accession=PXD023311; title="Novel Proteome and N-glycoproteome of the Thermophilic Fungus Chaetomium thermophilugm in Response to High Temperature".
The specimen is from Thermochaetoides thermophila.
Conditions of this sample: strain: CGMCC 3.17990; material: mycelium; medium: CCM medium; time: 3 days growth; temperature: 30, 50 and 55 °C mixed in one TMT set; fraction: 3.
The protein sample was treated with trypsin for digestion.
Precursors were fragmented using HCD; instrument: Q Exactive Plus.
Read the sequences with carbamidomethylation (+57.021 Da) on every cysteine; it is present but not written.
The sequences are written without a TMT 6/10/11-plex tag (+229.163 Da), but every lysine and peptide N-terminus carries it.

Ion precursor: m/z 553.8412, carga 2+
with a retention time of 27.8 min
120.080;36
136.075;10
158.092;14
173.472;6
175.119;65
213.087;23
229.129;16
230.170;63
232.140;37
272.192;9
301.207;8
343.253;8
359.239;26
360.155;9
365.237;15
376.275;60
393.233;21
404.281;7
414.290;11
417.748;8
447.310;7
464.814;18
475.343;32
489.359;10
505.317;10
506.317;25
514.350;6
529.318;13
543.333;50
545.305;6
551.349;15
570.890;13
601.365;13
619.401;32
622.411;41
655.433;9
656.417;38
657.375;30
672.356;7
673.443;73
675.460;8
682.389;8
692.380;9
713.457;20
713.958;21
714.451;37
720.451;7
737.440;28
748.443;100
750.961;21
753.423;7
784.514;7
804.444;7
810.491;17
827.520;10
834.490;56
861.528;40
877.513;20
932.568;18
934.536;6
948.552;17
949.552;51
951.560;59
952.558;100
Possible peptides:
1) YLLELAR (confidence 99%)
Modified residues: only the fixed ones
Formula: C49[13C]4H88N11[15N]O13
Precursor error: -1.8 ppm
Bonds covered: 6 of 6
Order not shown by the fragments: none
Ions assigned: 175.119 -> y1; 359.239 -> y3; 601.365 -> y5; 714.451 -> y6; 393.233 -> b1; 506.317 -> b2; 619.401 -> b3; 748.443 -> b4; 861.528 -> b5; 932.568 -> b6; 158.092 -> y1-17; 229.129 -> y2-17; 365.237 -> a1; 720.451 -> a4; 136.075 -> imm. Y; 230.170 -> intact tag